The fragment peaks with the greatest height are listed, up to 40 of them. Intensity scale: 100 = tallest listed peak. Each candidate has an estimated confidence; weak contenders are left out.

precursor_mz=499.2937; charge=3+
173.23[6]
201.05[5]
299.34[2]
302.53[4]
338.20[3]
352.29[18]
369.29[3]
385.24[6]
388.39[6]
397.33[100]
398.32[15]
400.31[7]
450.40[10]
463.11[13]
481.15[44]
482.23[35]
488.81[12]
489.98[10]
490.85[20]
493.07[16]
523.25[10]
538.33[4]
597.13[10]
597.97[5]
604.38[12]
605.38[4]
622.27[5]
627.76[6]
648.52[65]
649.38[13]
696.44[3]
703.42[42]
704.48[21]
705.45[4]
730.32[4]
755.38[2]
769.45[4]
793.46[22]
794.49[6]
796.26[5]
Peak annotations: 338.20 y2+ +YR, 597.13 y5+ +TAS, 299.34 y5++, 696.44 y6+ +V, 793.46 y7+ +P, 397.33 y7++, 627.76 y12++, 604.38 b6+, 703.42 b7+ +V, 352.29 b7++, 450.40 b9++ +PV, 597.97 y5+ M+1, 605.38 b6+ M+1, 704.48 b7+ M+1, 794.49 y7+ M+1
Likeliest peptide: KLPPPAVPVTASYR [near certain]
Modifications: none; Mass error: +2.3 ppm; Share of listed intensity explained: 46%; Cleavages seen: 6 of 13; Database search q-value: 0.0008; Termini: one end was not made by the enzyme

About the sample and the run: Sample: Arabidopsis thaliana. The sample was digested using trypsin. Which instrument? LTQ Orbitrap Velos. Expect fragment mass errors of up to 0.5 m/z.